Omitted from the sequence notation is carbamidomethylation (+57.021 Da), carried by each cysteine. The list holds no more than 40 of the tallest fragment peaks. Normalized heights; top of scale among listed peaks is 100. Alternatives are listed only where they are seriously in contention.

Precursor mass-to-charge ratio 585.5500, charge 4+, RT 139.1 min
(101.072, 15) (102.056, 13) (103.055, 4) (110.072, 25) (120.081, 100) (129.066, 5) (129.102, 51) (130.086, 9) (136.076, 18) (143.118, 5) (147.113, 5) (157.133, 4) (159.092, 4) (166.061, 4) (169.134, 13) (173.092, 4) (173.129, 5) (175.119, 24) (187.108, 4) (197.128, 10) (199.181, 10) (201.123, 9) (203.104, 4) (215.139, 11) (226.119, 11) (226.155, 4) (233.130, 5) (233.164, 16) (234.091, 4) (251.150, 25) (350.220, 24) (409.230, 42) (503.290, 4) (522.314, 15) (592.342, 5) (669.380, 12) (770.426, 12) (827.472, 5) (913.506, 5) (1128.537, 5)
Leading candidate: IHVIEQTEFIDDQTFLPHR at M+1
Conf.: more likely than not
Runners-up: IHVIEQ(deam)TEFIDDQTFLPHR [less likely]
Peak annotations for the leading candidate:
Imm-F	120.081
y3+	409.230
Imm-H	110.072
b2+	251.150
y1+	175.119
b3+	350.220
Imm-Q	101.072
y4+	522.314
Imm-E	102.056
y6+	770.426
y5+	669.380
y9+	1128.537
b5+	592.342

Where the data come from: Taxonomy: Homo sapiens. Proteome profiling of primary human endothelial cells and fibroblasts activated with interleukin 1-beta, fractionated into secreted, cytoplasmic and nuclear proteins and quantified label-free. This dataset holds the nuclear protein fraction of untreated (control) normal human dermal fibroblasts. Experimental condition: material: primary fibroblasts; treatment: untreated control; extract: nuclear protein fraction; method: LC-MS/MS Q Exactive, data-dependent, label-free. Digestion of the proteins employed trypsin. Fragmented by HCD.